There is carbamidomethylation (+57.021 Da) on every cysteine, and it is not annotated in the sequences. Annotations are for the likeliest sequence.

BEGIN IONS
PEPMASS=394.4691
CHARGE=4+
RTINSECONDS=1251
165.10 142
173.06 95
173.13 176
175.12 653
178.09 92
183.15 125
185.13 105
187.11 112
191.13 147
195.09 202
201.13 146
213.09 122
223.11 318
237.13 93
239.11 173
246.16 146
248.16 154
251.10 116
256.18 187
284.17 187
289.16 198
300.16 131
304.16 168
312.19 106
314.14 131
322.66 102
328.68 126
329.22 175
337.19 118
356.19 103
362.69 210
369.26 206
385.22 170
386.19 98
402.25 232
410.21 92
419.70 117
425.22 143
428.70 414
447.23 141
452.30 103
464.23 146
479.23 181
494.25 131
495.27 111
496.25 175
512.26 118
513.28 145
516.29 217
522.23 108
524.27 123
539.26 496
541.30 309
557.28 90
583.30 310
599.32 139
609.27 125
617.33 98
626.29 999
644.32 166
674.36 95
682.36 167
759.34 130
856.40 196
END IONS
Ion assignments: 175.12: y1 | 583.30: y5 | 369.26: b3 | 256.18: b2 | 304.16: y2 | 682.36: y6 | 494.25: y4-18 | 512.26: y4 | 452.30: b4-18 | 410.21: y7^2
Call: RVLTTQGHVAAHER, probability 99%
PTMs: none; Formula: C66H111N25O20; Calculated monoisotopic mass: 1573.8437 Da; Error: +2.3 ppm; Matched intensity: 18%; Backbone bonds with an ion: 8 of 13; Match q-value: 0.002; Residues the ladder does not order: R1-V2, T4-G7, A11-H12

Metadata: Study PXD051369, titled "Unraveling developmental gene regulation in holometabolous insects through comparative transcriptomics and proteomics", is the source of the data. Sample source (organism): Bombyx mori. The sample: material: whole animal; time: pupa, day 3 post-pupation; stage: pupa. Digestion of the proteins employed trypsin. Which instrument and fragmentation? Orbitrap Exploris 480 and HCD.